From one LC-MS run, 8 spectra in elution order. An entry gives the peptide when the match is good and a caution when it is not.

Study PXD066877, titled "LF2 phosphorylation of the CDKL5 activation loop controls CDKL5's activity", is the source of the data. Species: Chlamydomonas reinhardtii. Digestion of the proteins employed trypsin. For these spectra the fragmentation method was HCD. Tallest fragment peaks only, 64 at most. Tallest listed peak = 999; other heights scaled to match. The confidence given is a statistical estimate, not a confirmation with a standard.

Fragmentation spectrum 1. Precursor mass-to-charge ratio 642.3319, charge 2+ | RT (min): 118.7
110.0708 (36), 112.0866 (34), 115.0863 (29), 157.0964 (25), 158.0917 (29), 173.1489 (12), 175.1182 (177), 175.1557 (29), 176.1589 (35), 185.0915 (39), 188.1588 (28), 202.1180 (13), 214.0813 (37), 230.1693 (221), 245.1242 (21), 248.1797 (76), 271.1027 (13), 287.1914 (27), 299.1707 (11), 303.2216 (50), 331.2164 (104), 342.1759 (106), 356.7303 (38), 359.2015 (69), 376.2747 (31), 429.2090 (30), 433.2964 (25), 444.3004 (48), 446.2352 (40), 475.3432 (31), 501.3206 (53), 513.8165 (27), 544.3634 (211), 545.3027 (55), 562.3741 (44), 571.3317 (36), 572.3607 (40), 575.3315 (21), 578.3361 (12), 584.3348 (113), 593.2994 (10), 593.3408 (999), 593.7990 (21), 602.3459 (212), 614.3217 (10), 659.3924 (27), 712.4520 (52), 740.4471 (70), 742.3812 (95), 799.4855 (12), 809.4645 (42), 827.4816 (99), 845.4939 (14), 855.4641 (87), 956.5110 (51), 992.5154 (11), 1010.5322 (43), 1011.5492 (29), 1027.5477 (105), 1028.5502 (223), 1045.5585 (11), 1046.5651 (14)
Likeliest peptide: [TMT6plex]-TLGAS[Phospho]VSPSR
Estimated probability: 98%
Calculated monoisotopic mass: 1282.6485 Da
Error: +0.6 ppm
Peak identities: 175.1182 -> y1; 359.2015 -> y3; 446.2352 -> y4; 545.3027 -> y5; 331.2164 -> b1; 444.3004 -> b2; 501.3206 -> b3; 572.3607 -> b4; 158.0917 -> y1-17; 245.1242 -> y2-17; 342.1759 -> y3-17; 429.2090 -> y4-17; 614.3217 -> y6-98; 742.3812 -> y8-98; 855.4641 -> y9-98; 740.4471 -> b6-98; 827.4816 -> b7-98; 303.2216 -> a1; 544.3634 -> a4; 593.3408 -> p-98^2; 157.0964 -> int SP-28; 185.0915 -> int SP; 112.0866 -> imm. R-17; 230.1693 -> tag ion

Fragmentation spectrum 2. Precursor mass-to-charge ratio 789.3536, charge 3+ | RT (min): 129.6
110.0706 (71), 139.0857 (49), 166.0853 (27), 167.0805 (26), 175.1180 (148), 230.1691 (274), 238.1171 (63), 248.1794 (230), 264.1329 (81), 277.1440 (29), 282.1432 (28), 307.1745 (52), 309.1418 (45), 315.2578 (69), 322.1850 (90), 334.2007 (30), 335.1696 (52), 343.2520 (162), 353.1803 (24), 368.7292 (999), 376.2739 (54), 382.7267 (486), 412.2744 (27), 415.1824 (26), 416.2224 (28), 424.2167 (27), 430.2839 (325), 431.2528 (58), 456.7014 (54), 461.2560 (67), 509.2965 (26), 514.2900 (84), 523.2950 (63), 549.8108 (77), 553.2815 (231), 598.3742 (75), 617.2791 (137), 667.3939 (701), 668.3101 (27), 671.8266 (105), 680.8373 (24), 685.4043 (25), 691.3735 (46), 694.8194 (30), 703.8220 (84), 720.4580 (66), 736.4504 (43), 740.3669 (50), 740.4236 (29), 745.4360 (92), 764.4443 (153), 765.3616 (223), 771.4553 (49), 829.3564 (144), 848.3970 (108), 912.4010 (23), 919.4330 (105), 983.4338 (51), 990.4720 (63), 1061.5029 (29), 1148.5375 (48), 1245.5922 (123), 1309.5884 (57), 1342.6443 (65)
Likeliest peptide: [TMT6plex]-ISPAS[Phospho]PPPSAAAT[Phospho]PDHSM[Oxidation]AR
Estimated probability: 99%
Calculated monoisotopic mass: 2365.0378 Da
Error: +0.5 ppm
Peak identities: 175.1180 -> y1; 617.2791 -> y5; 309.1418 -> y5^2; 829.3564 -> y7; 415.1824 -> y7^2; 343.2520 -> b1; 430.2839 -> b2; 598.3742 -> b4; 416.2224 -> y4-64; 553.2815 -> y5-64; 277.1440 -> y5-64^2; 668.3101 -> y6-64; 765.3616 -> y7-64; 912.4010 -> y8-98; 456.7014 -> y8-98^2; 983.4338 -> y9-98; 1309.5884 -> y13-98; 703.8220 -> y14-98^2; 412.2744 -> b2-18; 667.3939 -> b5-98; 764.4443 -> b6-98; 315.2578 -> a1; 264.1329 -> int PPS-18; 282.1432 -> int PPS; 353.1803 -> int PPSA; 424.2167 -> int PPSAA; 110.0706 -> imm. H; 230.1691 -> tag ion

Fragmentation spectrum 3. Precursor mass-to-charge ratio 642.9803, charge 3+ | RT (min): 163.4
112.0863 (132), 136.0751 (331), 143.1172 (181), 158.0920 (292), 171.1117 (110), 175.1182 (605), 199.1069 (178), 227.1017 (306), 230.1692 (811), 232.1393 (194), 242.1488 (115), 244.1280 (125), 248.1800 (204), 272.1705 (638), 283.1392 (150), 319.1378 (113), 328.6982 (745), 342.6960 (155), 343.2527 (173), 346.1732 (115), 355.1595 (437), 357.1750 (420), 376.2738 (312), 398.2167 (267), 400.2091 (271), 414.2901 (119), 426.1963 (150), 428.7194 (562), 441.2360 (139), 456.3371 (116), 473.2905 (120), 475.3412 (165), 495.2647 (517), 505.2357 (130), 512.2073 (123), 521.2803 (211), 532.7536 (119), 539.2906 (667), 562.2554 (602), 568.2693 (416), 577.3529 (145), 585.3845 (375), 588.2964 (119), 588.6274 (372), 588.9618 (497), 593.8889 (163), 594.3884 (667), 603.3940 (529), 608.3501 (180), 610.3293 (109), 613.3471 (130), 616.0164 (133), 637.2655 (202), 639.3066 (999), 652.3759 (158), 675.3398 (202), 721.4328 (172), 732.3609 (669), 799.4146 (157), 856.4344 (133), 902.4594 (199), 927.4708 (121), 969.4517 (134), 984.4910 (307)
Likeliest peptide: [TMT6plex]-VSGAS[Phospho]ADGAGLGLGGSEGR
Estimated probability: 85%
Close rivals: anything else [15%]
Calculated monoisotopic mass: 1925.9047 Da
Error: +7.5 ppm
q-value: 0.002
Peak identities: 175.1182 -> y1; 232.1393 -> y2; 505.2357 -> y5; 562.2554 -> y6; 675.3398 -> y7; 732.3609 -> y8; 902.4594 -> y10; 473.2905 -> b3; 158.0920 -> y1-17; 613.3471 -> b5-98; 799.4146 -> b7-98; 856.4344 -> b8-98; 927.4708 -> b9-98; 984.4910 -> b10-98; 242.1488 -> int AGL; 112.0863 -> imm. R-17; 230.1692 -> tag ion

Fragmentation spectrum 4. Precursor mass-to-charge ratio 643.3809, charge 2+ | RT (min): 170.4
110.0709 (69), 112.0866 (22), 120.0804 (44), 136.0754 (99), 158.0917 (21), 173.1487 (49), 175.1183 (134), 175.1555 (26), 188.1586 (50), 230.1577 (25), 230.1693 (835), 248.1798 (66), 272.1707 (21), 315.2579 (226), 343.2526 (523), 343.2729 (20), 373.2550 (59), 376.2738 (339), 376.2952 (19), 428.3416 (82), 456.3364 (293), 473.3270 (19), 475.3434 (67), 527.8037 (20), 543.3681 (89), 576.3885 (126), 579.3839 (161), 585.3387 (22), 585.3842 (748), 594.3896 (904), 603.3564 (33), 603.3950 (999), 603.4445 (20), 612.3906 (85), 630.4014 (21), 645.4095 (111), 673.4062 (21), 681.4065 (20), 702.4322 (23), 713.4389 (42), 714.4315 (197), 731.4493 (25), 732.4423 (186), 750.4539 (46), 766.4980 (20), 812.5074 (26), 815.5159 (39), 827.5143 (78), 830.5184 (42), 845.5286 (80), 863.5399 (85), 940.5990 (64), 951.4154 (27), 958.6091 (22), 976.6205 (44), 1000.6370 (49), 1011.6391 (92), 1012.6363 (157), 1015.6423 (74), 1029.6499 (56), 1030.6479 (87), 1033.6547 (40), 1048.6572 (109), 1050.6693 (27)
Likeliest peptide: [TMT6plex]-LISS[Phospho]TVK[TMT6plex]
Estimated probability: 90%
Close rivals: [TMT6plex]-LISST[Phospho]VK[TMT6plex] [5%]
The peaks do not settle the modification site.
Calculated monoisotopic mass: 1284.7460 Da
Error: +1.0 ppm
Peak identities under the best match: 376.2738 -> y1; 475.3434 -> y2; 576.3885 -> y3; 343.2526 -> b1; 456.3364 -> b2; 543.3681 -> b3; 645.4095 -> y4-98; 732.4423 -> y5-98; 845.5286 -> y6-98; 612.3906 -> b4-98; 713.4389 -> b5-98; 812.5074 -> b6-98; 315.2579 -> a1; 428.3416 -> a2; 594.3896 -> p-98^2; 230.1693 -> tag ion

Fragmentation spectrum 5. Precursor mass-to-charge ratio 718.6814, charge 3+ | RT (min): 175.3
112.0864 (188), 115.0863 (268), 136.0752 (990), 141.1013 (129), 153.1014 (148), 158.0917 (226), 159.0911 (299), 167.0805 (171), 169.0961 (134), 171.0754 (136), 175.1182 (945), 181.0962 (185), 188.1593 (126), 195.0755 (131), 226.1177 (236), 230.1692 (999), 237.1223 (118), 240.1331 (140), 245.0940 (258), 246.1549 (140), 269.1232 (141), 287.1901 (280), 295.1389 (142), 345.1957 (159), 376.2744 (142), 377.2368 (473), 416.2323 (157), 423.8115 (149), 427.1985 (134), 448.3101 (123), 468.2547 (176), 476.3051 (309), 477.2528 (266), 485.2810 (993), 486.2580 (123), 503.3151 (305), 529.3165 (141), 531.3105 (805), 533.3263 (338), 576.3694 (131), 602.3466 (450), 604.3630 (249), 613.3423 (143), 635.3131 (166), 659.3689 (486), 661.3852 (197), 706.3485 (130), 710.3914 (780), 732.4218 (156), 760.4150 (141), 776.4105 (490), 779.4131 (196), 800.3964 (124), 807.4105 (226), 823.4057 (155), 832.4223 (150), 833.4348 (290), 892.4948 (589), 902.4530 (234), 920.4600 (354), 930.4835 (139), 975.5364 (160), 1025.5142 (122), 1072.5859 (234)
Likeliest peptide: [TMT6plex]-FVGAGDGSPM[Oxidation]LS[Phospho]PQPAAAR
Estimated probability: 99%
Calculated monoisotopic mass: 2153.0179 Da
Error: +2.1 ppm
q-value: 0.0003
Peak identities: 175.1182 -> y1; 246.1549 -> y2; 485.2810 -> y5; 613.3423 -> y6; 710.3914 -> y7; 377.2368 -> b1; 476.3051 -> b2; 533.3263 -> b3; 604.3630 -> b4; 661.3852 -> b5; 776.4105 -> b6; 833.4348 -> b7; 920.4600 -> b8; 158.0917 -> y1-17; 468.2547 -> y5-17; 779.4131 -> y8-98; 892.4948 -> y9-98; 902.4530 -> b8-18; 448.3101 -> a2; 576.3694 -> a4; 141.1013 -> int PA-28; 169.0961 -> int PA; 226.1177 -> int PQ; 240.1331 -> int PAA; 245.0940 -> int PM[Oxidation]; 112.0864 -> imm. R-17; 230.1692 -> tag ion

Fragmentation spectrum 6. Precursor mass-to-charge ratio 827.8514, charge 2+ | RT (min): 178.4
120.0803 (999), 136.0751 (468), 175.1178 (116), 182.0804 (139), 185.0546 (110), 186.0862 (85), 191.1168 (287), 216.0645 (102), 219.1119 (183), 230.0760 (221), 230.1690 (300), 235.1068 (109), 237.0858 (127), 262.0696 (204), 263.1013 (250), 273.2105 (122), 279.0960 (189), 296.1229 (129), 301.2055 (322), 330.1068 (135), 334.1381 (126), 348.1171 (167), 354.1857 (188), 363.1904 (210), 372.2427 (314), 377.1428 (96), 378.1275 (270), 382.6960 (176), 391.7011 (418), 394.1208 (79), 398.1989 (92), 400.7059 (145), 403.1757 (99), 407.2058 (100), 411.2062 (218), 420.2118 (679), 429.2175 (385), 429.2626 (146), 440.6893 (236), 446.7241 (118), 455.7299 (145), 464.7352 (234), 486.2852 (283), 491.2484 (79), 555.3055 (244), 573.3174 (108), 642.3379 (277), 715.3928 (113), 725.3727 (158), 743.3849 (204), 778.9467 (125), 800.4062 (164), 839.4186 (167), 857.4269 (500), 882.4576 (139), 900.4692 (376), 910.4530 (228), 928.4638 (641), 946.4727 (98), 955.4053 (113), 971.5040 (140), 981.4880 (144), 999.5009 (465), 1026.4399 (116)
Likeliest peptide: [TMT6plex]-AAGGSS[Phospho]TGGAAFDNY
Estimated probability: 75%
Close rivals: [TMT6plex]-AAGGSST[Phospho]GGAAFDNY [20%]
The peaks do not settle the modification site.
Peak identities under the best match: 182.0804 -> y1; 296.1229 -> y2; 301.2055 -> b1; 372.2427 -> b2; 429.2626 -> b3; 486.2852 -> b4; 573.3174 -> b5; 955.4053 -> b9; 1026.4399 -> b10; 279.0960 -> y2-17; 394.1208 -> y3-17; 555.3055 -> b5-18; 642.3379 -> b6-98; 743.3849 -> b7-98; 800.4062 -> b8-98; 857.4269 -> b9-98; 928.4638 -> b10-98; 999.5009 -> b11-98; 273.2105 -> a1; 186.0862 -> int AGG; 191.1168 -> int AF-28; 219.1119 -> int AF; 230.0760 -> int DN; 235.1068 -> int FD-28; 263.1013 -> int FD; 334.1381 -> int AFD; 377.1428 -> int FDN; 120.0803 -> imm. F; 136.0751 -> imm. Y; 230.1690 -> tag ion

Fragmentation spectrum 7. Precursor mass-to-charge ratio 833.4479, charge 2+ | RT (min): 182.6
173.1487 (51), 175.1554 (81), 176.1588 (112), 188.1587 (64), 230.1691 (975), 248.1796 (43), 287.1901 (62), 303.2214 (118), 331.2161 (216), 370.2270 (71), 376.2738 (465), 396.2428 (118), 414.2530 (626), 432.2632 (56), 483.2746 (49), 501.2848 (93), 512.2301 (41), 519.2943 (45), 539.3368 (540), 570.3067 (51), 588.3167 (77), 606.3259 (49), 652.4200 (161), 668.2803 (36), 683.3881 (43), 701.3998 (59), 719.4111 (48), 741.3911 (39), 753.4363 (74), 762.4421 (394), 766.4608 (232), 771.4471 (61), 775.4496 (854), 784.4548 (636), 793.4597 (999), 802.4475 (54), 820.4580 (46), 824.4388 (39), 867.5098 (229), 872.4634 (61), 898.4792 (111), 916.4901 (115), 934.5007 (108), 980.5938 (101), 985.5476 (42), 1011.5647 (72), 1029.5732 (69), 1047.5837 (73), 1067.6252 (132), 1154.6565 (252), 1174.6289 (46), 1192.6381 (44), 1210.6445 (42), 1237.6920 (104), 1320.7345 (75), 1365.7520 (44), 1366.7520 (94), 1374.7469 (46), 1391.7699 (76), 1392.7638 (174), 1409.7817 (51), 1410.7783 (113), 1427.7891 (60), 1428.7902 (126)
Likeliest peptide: [TMT6plex]-TT[Phospho]SSLTNIYK[TMT6plex]
Estimated probability: 85%
Close rivals: [TMT6plex]-TTSS[Phospho]LTNIYK[TMT6plex] [5%]; [TMT6plex]-TTS[Phospho]SLTNIYK[TMT6plex] [5%]
The peaks do not settle the modification site.
Calculated monoisotopic mass: 1664.8792 Da
Error: +1.2 ppm
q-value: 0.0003
Peak identities under the best match: 376.2738 -> y1; 539.3368 -> y2; 652.4200 -> y3; 766.4608 -> y4; 867.5098 -> y5; 980.5938 -> y6; 1067.6252 -> y7; 1154.6565 -> y8; 331.2161 -> b1; 512.2301 -> b2; 1237.6920 -> y9-98; 414.2530 -> b2-98; 501.2848 -> b3-98; 588.3167 -> b4-98; 668.2803 -> b4-18; 701.3998 -> b5-98; 802.4475 -> b6-98; 916.4901 -> b7-98; 1029.5732 -> b8-98; 1192.6381 -> b9-98; 303.2214 -> a1; 784.4548 -> p-98^2; 824.4388 -> p-18^2; 230.1691 -> tag ion

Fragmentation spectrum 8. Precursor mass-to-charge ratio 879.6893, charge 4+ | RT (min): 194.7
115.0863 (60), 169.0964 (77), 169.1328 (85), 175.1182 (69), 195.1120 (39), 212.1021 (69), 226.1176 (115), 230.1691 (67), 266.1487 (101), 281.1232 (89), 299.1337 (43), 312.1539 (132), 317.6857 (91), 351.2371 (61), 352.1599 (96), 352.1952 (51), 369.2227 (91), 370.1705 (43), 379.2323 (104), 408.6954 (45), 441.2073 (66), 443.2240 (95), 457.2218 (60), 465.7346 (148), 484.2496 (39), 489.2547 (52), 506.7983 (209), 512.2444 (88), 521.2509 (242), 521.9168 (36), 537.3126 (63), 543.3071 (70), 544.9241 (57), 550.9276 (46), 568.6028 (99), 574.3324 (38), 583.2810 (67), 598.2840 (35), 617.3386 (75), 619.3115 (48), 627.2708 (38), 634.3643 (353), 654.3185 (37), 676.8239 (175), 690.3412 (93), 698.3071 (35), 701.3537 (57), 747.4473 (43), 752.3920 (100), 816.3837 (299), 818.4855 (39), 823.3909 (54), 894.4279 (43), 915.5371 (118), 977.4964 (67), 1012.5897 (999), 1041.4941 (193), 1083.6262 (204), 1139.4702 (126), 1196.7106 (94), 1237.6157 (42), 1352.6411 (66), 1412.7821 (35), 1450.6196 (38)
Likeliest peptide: [TMT6plex]-AAGGGM[Oxidation]GS[Phospho]PQPVDPGGSAAAAASELAPPALPPAPPR
Estimated probability: 90%
Calculated monoisotopic mass: 3514.7119 Da
Error: +4.6 ppm
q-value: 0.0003
Peak identities: 175.1182 -> y1; 369.2227 -> y3; 537.3126 -> y5; 634.3643 -> y6; 317.6857 -> y6^2; 747.4473 -> y7; 818.4855 -> y8; 915.5371 -> y9; 1012.5897 -> y10; 506.7983 -> y10^2; 1083.6262 -> y11; 1196.7106 -> y12; 1412.7821 -> y14; 543.3071 -> b5; 690.3412 -> b6; 1139.4702 -> b10; 1450.6196 -> b13; 352.1952 -> y3-17; 617.3386 -> y6-17; 816.3837 -> b8-98; 1041.4941 -> b10-98; 1237.6157 -> b12-98; 1352.6411 -> b13-98; 169.0964 -> int AP; 195.1120 -> int PP; 212.1021 -> int PGG; 226.1176 -> int PQ; 266.1487 -> int APP; 299.1337 -> int PGGS; 312.1539 -> int PVD; 370.1705 -> int PGGSA; 379.2323 -> int LAPP; 441.2073 -> int PGGSAA; 230.1691 -> tag ion